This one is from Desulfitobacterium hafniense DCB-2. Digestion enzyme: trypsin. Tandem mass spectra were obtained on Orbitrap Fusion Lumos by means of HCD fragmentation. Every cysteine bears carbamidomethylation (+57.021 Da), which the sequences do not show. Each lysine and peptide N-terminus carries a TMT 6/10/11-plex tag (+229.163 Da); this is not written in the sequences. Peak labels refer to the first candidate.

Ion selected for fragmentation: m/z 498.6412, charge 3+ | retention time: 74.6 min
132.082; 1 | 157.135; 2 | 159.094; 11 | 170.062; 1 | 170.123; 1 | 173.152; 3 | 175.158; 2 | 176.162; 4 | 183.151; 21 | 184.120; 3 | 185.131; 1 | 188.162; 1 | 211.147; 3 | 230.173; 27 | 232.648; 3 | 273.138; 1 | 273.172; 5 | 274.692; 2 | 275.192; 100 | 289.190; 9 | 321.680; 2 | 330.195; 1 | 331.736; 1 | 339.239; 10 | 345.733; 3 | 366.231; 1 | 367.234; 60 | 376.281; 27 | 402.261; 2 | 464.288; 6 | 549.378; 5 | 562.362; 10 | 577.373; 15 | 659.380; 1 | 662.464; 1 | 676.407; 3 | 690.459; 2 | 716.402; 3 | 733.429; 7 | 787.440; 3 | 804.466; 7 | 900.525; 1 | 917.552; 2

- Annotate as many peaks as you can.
  376.28 -> y1 +K, 562.36 -> y2 +W, 676.41 -> y3 +N, 733.43 -> y4 +G, 804.47 -> y5 +A, 917.55 -> y6 +I, 367.23 -> b1 +H, 184.12 -> b1^2, 464.29 -> b2 +P, 232.65 -> b2^2, 577.37 -> b3 +I, 289.19 -> b3^2, 690.46 -> b4 +I, 345.73 -> b4^2, 273.17 -> y2-NH3^2, 659.38 -> y3-NH3, 330.20 -> y3-NH3^2, 716.40 -> y4-NH3, 787.44 -> y5-NH3, 900.53 -> y6-NH3, 339.24 -> a1, 549.38 -> a3, 662.46 -> a4, 157.14 -> int(IA-CO), 183.15 -> int(PI-CO), 185.13 -> int(IA), 211.15 -> int(PI), 159.09 -> W immonium, 230.17 -> whole tag

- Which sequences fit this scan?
  HPIIAGNWK
Estimated probability: 99%